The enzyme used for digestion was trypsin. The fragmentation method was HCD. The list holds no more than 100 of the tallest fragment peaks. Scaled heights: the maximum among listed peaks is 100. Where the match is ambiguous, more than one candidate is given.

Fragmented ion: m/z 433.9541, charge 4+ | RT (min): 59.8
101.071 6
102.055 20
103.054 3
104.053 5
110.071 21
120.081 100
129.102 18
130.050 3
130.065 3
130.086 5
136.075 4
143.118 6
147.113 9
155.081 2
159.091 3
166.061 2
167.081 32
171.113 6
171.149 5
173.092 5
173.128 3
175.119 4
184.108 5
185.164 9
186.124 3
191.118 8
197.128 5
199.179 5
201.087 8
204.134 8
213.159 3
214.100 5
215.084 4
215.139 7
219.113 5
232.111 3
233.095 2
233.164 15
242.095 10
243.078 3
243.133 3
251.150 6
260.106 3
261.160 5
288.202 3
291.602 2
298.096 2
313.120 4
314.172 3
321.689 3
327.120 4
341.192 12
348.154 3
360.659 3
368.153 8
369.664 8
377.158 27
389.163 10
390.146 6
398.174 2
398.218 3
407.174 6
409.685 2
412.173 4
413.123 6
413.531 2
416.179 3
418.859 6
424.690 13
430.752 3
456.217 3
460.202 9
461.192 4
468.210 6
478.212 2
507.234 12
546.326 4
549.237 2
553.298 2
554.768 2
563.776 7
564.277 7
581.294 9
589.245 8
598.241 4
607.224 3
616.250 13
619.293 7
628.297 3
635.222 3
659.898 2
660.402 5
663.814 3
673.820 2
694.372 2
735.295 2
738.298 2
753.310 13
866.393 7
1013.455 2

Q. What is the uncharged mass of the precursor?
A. 1731.787 Da, calculated as (m/z − 1.00728) × 4.

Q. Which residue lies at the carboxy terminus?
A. Lysine, symbol K.

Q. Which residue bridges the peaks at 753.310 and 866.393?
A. Gap of 113.083 observed, consistent with residue mass 113.084 for leucine or isoleucine (L/I).

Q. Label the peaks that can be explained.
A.
y1: 147.113
y2: 204.134
y3: 341.192
y4: 456.217
y5: 616.250
y6: 753.310
y6 2+: 377.158
y7: 866.393
y8: 1013.455
y8 2+: 507.234
y9 2+: 563.776
y10 2+: 628.297
y11 2+: 663.814
b2: 260.106
b3: 407.174
b4: 478.212
y1-H2O: 129.102
y1-NH3: 130.086
y2-H2O: 186.124
y5-H2O: 598.241
y6-H2O: 735.295
y6-H2O 2+: 368.153
y9-H2O 2+: 554.768
y10-H2O 2+: 619.293
b2-H2O: 242.095
b2-NH3: 243.078
b3-H2O: 389.163
b3-NH3: 390.146
b4-H2O: 460.202
b5-H2O: 589.245
a1: 101.071
a2: 232.111
int. AE-CO: 173.092
int. FA-CO: 191.118
int. AE: 201.087
int. EL-CO: 215.139
int. FA: 219.113
int. LF-CO: 233.164
int. EL: 243.133
int. LH: 251.150
int. LF: 261.160
int. HC[+57.0215]: 298.096
int. AEL: 314.172
int. FAE: 348.154
int. FLH: 398.218
int. HC[+57.0215]D: 413.123
immonium E: 102.055
immonium M: 104.053
immonium H: 110.071
immonium F: 120.081
y9 2+ M+1: 564.277

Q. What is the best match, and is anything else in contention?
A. QMFAELFLHC[+57.0215]DHGK, high, 99%